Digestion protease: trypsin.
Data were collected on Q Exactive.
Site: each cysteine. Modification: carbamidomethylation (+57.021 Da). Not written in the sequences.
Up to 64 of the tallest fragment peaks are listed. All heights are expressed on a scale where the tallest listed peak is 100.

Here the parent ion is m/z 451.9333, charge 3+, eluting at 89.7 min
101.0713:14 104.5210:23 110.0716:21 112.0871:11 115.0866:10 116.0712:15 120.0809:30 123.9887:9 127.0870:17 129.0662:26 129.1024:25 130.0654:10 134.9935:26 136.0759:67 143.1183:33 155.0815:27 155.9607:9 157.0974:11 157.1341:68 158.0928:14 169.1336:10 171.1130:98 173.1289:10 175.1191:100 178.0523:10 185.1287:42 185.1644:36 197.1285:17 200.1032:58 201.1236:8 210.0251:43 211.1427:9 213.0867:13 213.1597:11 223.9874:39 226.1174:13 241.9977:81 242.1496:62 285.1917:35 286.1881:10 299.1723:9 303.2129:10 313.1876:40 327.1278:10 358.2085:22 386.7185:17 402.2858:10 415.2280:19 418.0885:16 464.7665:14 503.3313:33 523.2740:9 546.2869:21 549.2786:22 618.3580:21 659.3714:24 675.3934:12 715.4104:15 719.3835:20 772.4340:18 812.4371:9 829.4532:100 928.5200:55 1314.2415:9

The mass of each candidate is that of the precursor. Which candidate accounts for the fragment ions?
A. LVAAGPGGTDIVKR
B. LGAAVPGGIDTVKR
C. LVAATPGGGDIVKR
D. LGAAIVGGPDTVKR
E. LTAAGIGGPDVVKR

Choice D, LGAAIVGGPDTVKR. Matched b and y ions: 4 for A, 8 for B, 4 for C, 16 for D and 3 for E.

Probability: 0.99
Fragment annotation: 829.4532 y8+, 175.1191 y1+, 171.1130 b2+, 157.1341 internal AI-CO, 242.1496 b3+, 200.1032 internal GAA, 928.5200 y9+, 185.1287 internal AI, 313.1876 b4+, 185.1644 internal IV-CO, 285.1917 a4+, 143.1183 a2+, 503.3313 y4+, 155.0815 internal GP, 129.0662 internal GA, 129.1024 internal VG-CO, 358.2085 y6++, 618.3580 y5+, 415.2280 y8++, 772.4340 y7+, 127.0870 internal GP-CO, 386.7185 y7++, 715.4104 y6+, 464.7665 y9++, 101.0713 internal GA-CO, 158.0928 y1-NH3+, 213.0867 internal PD, 213.1597 internal IV, 112.0871 immonium R-NH3, 157.0974 internal VG, 402.2858 y3+, 303.2129 y2+, 173.1289 internal TV-CO, 286.1881 y2-NH3+, 327.1278 internal GGPD, 201.1236 internal TV